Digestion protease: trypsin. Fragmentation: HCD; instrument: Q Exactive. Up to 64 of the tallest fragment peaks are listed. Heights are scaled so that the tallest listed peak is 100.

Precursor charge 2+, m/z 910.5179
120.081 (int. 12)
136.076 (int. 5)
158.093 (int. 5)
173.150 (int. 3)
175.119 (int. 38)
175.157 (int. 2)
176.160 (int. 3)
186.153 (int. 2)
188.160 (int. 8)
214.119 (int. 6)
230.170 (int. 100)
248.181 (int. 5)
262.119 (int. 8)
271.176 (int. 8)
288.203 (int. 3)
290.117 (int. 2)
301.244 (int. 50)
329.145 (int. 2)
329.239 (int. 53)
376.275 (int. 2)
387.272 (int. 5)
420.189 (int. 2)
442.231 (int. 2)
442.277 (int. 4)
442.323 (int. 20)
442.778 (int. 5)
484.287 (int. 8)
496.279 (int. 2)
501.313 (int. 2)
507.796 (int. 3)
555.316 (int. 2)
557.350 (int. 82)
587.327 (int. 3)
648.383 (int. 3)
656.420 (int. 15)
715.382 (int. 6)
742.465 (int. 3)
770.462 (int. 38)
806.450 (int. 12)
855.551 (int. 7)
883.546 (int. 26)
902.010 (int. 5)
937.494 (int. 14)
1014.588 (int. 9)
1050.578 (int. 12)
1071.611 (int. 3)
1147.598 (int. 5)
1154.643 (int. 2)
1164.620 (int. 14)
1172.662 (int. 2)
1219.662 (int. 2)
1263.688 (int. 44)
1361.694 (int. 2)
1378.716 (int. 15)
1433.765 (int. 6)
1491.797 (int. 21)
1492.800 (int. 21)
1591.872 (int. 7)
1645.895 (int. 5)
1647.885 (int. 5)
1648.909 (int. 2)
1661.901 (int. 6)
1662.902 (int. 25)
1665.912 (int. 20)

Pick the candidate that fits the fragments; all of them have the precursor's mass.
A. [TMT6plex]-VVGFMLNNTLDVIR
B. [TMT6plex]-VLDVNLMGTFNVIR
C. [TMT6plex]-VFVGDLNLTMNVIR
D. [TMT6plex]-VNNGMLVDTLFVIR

Chosen: B ([TMT6plex]-VLDVNLMGTFNVIR).

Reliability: secure, 99%
Fragment ions: whole tag = 230.17 | b3 = 557.35 | b1 = 329.24 | a1 = 301.24 | y11 = 1263.69 | b5 = 770.46 | y1 = 175.12 | b6 = 883.55 | y13 iso1 = 1492.80 | y13 = 1491.80 | b2 = 442.32 | b4 = 656.42 | y12 = 1378.72 | y10 = 1164.62 | y8 = 937.49 | immonium F = 120.08 | y7 = 806.45 | y9 = 1050.58 | b7 = 1014.59 | y2-17 = 271.18 | FN internal = 262.12 | y4-17 = 484.29 | a6 = 855.55 | b11 = 1433.77 | VN internal = 214.12 | parent-17^2 = 902.01 | y10-17 = 1147.60 | y1-17 = 158.09 | y3 = 387.27 | b8 = 1071.61 | y2 = 288.20 | a5 = 742.47 | y5 = 648.38 | GTFN internal = 420.19 | y12-17 = 1361.69 | y4 = 501.31 | MGT internal = 290.12 | LDVN internal = 442.23 | b9-18 = 1154.64 | DVN internal = 329.15 | b9 = 1172.66